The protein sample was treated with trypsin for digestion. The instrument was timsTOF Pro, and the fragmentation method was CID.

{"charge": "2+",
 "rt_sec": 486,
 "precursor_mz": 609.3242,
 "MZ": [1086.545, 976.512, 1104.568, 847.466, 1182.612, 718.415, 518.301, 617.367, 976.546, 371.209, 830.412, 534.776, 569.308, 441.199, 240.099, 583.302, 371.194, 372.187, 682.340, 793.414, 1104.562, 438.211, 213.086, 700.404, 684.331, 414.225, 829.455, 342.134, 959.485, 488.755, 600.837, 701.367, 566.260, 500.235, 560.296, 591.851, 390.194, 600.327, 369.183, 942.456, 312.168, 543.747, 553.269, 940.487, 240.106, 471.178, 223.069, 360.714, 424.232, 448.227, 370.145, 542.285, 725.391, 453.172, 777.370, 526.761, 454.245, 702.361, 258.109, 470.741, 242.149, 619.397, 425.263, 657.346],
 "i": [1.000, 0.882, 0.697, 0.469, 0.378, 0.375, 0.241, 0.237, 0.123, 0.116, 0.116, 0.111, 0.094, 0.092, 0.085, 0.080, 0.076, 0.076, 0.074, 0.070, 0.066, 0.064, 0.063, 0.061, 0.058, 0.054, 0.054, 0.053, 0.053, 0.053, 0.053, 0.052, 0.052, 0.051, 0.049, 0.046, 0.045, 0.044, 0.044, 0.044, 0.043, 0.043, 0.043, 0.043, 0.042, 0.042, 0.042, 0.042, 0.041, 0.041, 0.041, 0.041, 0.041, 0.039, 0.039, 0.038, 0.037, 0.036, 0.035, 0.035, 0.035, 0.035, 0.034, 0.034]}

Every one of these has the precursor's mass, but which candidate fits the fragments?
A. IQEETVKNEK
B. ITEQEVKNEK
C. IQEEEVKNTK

Answer: A (IQEETVKNEK).

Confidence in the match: 0.99
Annotated peaks:
240.099: int QE-H2O
242.149: b(2)
258.109: int QE
371.194: b(3)
372.187: y(3)-H2O
390.194: y(3)
424.232: y(7)²⁺
488.755: y(8)²⁺
500.235: b(4)
518.301: y(4)
600.327: precursor-H2O²⁺
617.367: y(5)
682.340: b(6)-H2O
700.404: y(6)-H2O
718.415: y(6)
829.455: y(7)-H2O
830.412: y(7)-NH3
847.466: y(7)
959.485: y(8)-NH3
976.512: y(8)
1086.545: y(9)-H2O
1104.562: y(9)